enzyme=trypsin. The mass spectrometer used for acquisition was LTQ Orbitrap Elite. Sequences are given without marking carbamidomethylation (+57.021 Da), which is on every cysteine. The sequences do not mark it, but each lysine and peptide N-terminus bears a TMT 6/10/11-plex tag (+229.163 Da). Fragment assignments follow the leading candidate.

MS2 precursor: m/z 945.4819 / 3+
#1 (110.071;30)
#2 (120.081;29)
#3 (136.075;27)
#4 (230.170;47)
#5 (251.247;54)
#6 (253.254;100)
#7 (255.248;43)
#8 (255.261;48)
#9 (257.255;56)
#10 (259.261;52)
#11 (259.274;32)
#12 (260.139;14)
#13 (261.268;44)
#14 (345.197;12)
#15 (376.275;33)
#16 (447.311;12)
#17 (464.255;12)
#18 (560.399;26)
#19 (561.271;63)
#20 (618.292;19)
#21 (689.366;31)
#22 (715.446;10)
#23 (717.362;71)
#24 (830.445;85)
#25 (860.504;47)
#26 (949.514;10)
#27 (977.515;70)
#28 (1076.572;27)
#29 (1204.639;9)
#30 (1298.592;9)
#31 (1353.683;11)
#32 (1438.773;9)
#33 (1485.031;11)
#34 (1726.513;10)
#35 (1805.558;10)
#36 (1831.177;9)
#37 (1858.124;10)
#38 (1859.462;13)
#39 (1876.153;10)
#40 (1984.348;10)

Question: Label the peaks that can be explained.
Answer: 376.275 y(1) +K, 447.311 y(2) +A, 560.399 y(3) +L, 860.504 y(6) +GQD, 345.197 b(1) +D, 561.271 b(3) +TN(+0.98), 618.292 b(4) +G, 717.362 b(5) +V, 830.445 b(6) +L, 977.515 b(7) +F, 1076.572 b(8) +V, 1353.683 b(10) +YN, 689.366 a(5), 949.514 a(7), 110.071 imm. H, 120.081 imm. F, 136.075 imm. Y, 230.170 intact tag

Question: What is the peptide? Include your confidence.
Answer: DTN(+0.98)GVLFVYNPDQGSHGQDLAK (98%)

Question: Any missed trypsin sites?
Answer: There are none.